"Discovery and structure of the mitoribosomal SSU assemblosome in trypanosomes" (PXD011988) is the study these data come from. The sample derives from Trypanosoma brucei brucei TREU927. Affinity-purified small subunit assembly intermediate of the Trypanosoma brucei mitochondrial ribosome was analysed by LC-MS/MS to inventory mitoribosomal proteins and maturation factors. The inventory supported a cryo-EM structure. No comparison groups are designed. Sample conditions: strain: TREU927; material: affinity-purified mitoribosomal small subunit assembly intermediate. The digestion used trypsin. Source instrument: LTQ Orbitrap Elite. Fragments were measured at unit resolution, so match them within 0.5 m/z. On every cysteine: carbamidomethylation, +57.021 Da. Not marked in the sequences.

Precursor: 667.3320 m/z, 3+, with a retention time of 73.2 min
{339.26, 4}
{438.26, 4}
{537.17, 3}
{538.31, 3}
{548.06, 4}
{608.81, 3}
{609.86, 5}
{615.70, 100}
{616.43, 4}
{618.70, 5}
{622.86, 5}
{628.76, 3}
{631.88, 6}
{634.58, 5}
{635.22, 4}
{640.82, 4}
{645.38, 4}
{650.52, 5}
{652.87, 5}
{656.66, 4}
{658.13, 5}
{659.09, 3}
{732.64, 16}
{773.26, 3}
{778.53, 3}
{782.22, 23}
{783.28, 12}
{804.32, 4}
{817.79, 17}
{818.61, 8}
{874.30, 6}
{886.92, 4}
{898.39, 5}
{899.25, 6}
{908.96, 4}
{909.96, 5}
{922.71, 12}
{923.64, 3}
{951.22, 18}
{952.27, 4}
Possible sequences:
#1 VGPLAVLDVSELDCTFSR plus a sodium ion in place of a proton (+21.982 Da), site not determined (0.90)
Protein match: Uncharacterized protein (Tb10.70.5720, Q38C38)
Protein positions: 231-248
Taxon: Trypanosoma brucei
Observed mass: 1998.974 Da
Annotated peaks: 438.26: b5 | 650.52: b7 | 732.64: y12^2+ | 782.22: y13^2+ | 817.79: y14^2+ | 898.39: y7 | 922.71: y16^2+ | 951.22: y17^2+